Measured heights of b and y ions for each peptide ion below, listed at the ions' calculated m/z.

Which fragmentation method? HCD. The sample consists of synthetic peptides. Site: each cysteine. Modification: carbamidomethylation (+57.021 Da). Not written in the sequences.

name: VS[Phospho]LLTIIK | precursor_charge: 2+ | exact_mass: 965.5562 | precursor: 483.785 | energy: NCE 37
(867.495 5) = y7
(700.497 16) = y6
(587.413 58) = y5
(474.329 86) = y4
(373.281 41) = y3
(294.210 2) = y5++
(267.074 11) = b2
(260.197 100) = y2
(147.113 73) = y1

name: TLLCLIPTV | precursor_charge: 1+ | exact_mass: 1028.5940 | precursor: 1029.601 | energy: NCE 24
(912.522 2) = b8
(815.470 1) = y7
(811.475 2) = b7
(714.422 100) = b6
(702.385 1) = y6
(601.338 56) = b5
(488.254 7) = b4
(429.271 5) = y4
(328.223 1) = b3
(316.187 7) = y3

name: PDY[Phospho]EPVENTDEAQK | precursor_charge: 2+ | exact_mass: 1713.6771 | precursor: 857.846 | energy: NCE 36
(1130.532 60) = y10
(934.411 27) = y8
(910.323 24) = b7
(805.369 10) = y7
(781.280 23) = b6
(691.326 8) = y6
(682.212 20) = b5
(590.278 6) = y5
(585.159 84) = b4
(475.251 18) = y4
(456.117 100) = b3
(346.208 19) = y3
(275.171 11) = y2
(213.087 49) = b2
(147.113 21) = y1

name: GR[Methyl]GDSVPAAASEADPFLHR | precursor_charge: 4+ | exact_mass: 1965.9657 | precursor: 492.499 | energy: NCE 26
(1213.596 3) = y11
(1142.559 4) = y10
(1071.522 10) = y9
(984.490 5) = y8
(855.447 11) = y7
(825.421 3) = b9
(784.410 11) = y6
(754.384 8) = b8
(691.347 72) = y13++
(669.383 58) = y5
(642.820 22) = y12++
(607.302 30) = y11++
(598.292 8) = b18+++
(586.294 100) = b6
(572.330 8) = y4
(571.783 18) = y10++
(536.265 16) = y9++
(487.226 42) = b5
(461.233 87) = y13+++
(448.733 2) = b10++
(428.227 5) = y7++
(425.262 13) = y3
(413.214 5) = b9++
(400.194 10) = b4
(392.709 5) = y6++
(377.696 6) = b8++
(342.177 9) = b7++
(335.195 56) = y5++
(312.178 10) = y2
(293.651 3) = b6++
(213.135 1) = y3++
(175.119 6) = y1

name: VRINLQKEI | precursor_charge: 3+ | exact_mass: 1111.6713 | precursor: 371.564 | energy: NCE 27
(724.446 14) = b6
(596.388 15) = b5
(517.298 10) = y4
(507.309 5) = y8++
(491.296 15) = b8++
(483.304 100) = b4
(389.239 22) = y3
(369.261 13) = b3
(315.695 5) = y5++
(298.698 3) = b5++
(256.177 26) = b2
(242.156 8) = b4++
(132.102 15) = y1

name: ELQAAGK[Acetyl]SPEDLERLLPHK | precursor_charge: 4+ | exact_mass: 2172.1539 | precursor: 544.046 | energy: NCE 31
(866.473 2) = y15++
(830.954 10) = y14++
(827.426 5) = b8
(802.444 4) = y13++
(740.394 2) = b7
(717.391 62) = y12++
(673.875 100) = y11++
(644.350 2) = y17+++
(625.349 11) = y10++
(570.288 4) = b6
(560.827 7) = y9++
(535.298 2) = y13+++
(513.267 9) = b5
(503.314 6) = y8++
(494.309 2) = y4
(478.596 4) = y12+++
(449.586 21) = y11+++
(442.230 6) = b4
(381.224 22) = y3
(371.193 7) = b3
(284.172 4) = y2
(255.169 1) = y6+++
(243.134 4) = b2
(147.113 10) = y1

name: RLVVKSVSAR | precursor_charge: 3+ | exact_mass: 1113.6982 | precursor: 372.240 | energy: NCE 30
(746.452 2) = y7
(683.456 3) = b6
(647.383 15) = y6
(596.424 23) = b5
(519.289 100) = y5
(468.329 52) = b4
(432.257 35) = y4
(391.766 2) = b7++
(369.261 46) = b3
(342.232 15) = b6++
(333.188 57) = y3
(324.195 4) = y6++
(298.716 1) = b5++
(270.192 9) = b2
(246.156 5) = y2
(216.632 2) = y4++
(175.119 30) = y1